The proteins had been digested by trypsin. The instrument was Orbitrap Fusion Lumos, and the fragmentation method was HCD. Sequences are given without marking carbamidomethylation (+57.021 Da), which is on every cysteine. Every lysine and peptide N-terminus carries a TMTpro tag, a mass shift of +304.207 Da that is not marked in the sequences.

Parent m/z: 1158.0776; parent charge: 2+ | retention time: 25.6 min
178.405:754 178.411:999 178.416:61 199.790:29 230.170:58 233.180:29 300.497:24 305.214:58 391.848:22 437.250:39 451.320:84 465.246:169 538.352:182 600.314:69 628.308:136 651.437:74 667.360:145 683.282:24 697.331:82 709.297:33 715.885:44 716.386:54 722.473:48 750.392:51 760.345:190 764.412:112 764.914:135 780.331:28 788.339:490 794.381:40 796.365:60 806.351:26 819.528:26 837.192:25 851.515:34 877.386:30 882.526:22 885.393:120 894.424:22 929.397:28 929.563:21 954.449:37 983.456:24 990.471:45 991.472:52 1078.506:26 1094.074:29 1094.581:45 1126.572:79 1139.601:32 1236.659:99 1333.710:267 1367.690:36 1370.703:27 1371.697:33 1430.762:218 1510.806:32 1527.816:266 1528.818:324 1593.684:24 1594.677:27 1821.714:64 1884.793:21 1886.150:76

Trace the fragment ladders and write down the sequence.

The precursor appears at m/z 1158.0776 with charge 2+; its neutral mass is 2314.141 Da.

y series, read from the C-terminus, beginning at water plus a proton (19.018):
y1 451.320: +432.302 = K(+304.21)
y2 538.352: +87.032 = S
y3 651.437: +113.085 = L/I
y4 722.473: +71.036 = A
y5 851.515: +129.042 = E
y7 1139.601: +288.086 = perhaps C(+57.02) + Q (order unknown)
y8 1236.659: +97.058 = P
y9 1333.710: +97.051 = P
y10 1430.762: +97.052 = P
y11 1527.816: +97.054 = P
From the last y ion to the intact peptide (MH+): 787.33 = a stretch of undetermined residues

The b ions, taken from the N-terminus, build up from a proton (1.007):
b1 465.246: +464.239 = C(+57.02) with the terminal +304.21
b2 628.308: +163.062 = Y
b3 788.339: +160.031 = C(+57.02)
b4 885.393: +97.054 = P
b? 1593.684: +708.291 = a stretch of undetermined residues

The steps fix CYCPPPP[gap 288.086]EALSK, where a mass stands for residues that they leave open. L = Leu or Ile.

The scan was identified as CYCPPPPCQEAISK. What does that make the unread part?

288.086 = C[+57.0215]Q (calculated 288.089)
The whole peptide comes to 2314.141 Da, against 2314.141 measured.

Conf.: 99%
Annotated peaks: 305.214 (cleaved tag), 437.250 (a1), 451.320 (y1), 465.246 (b1), 538.352 (y2), 600.314 (a2), 628.308 (b2), 651.437 (y3), 667.360 (y9^2), 683.282 (PPCQEA internal), 709.297 (PPPCQE internal), 715.885 (y10^2), 716.386 (y10^2 13C), 722.473 (y4), 760.345 (a3), 764.412 (y11^2), 764.914 (y11^2 13C), 788.339 (b3), 851.515 (y5), 885.393 (b4), 1139.601 (y7), 1236.659 (y8), 1333.710 (y9), 1430.762 (y10), 1527.816 (y11), 1528.818 (y11 13C), 1593.684 (b10), 1594.677 (b10 13C)